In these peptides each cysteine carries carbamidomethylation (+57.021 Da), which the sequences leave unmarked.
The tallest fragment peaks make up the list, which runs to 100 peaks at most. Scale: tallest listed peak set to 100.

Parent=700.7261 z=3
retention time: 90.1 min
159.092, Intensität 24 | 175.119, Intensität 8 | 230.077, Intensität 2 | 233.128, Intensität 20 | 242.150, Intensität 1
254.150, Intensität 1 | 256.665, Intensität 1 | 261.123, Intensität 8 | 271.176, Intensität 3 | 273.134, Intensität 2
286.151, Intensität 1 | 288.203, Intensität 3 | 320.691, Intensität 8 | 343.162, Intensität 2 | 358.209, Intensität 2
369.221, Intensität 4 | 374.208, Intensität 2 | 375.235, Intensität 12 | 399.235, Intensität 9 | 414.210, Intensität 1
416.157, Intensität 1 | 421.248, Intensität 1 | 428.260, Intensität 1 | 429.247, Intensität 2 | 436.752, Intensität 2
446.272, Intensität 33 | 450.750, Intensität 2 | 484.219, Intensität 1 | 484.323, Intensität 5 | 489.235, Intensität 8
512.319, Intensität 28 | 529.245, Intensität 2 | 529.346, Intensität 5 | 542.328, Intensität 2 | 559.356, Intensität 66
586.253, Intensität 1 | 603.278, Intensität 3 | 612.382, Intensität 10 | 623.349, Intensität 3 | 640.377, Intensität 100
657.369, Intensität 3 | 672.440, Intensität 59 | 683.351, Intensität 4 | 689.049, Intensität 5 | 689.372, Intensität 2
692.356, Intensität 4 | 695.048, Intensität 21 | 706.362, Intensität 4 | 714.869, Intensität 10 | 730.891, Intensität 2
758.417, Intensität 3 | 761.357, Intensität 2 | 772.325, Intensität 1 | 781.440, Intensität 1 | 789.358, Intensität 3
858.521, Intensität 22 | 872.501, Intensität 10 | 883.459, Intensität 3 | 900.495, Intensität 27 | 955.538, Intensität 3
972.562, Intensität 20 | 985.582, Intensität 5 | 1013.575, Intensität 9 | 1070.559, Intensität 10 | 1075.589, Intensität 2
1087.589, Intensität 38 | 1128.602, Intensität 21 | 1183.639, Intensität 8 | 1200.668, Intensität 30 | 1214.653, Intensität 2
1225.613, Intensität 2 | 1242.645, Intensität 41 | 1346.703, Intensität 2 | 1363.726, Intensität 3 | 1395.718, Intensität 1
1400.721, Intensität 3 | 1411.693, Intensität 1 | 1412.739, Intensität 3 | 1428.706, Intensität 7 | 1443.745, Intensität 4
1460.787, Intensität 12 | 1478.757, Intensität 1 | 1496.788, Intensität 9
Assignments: 175.119 = y1, 288.203 = y2, 375.235 = y3, 446.272 = y4, 559.356 = y5, 672.440 = y6, 858.521 = y7, 972.562 = y8, 1087.589 = y9, 1200.668 = y10, 1363.726 = y11, 1460.787 = y12, 730.891 = y12^2, 286.151 = b2, 399.235 = b3, 512.319 = b4, 256.665 = b4^2, 640.377 = b5, 320.691 = b5^2, 369.221 = b6^2, 900.495 = b7, 450.750 = b7^2, 1013.575 = b8, 1128.602 = b9, 1242.645 = b10, 714.869 = b11^2, 271.176 = y2-17, 358.209 = y3-17, 428.260 = y4-18, 429.247 = y4-17, 542.328 = y5-17, 421.248 = y7-17^2, 955.538 = y8-17, 1070.559 = y9-17, 1183.639 = y10-17, 1346.703 = y11-17, 623.349 = b5-17, 883.459 = b7-17, 1225.613 = b10-17, 1411.693 = b11-17, 484.323 = a4, 612.382 = a5, 872.501 = a7, 985.582 = a8, 1214.653 = a10, 695.048 = precursor-17^3, 230.077 = internal DN, 233.128 = internal PY-28, 242.150 = internal IQ, 261.123 = internal PY, 343.162 = internal LDN, 374.208 = internal PYL, 414.210 = internal NWL, 416.157 = internal DNW, 489.235 = internal PYLD, 603.278 = internal PYLDN, 789.358 = internal PYLDNW, 159.092 = immonium W
Sequences that fit:
#1 RELIQPYLDNWLLASLR | almost certain
Modifications: none
Chemical formula: C97H154N26O26
Precursor error: +1.8 ppm
Share of listed intensity explained: 91%
Bonds covered: 15 of 16
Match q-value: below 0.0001
Order not fixed by the main ion series: R1-E2

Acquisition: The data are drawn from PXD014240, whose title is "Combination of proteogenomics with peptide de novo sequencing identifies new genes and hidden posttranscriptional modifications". Biological source: Sordaria macrospora. Recorded for this sample: strain: R19027 (wild type); genotype: wild type; genome: PRJNA391581; material: mycelium; time: 7 days; medium: BMM liquid medium; method: trypsin digestion, pH 8. Digestion: trypsin.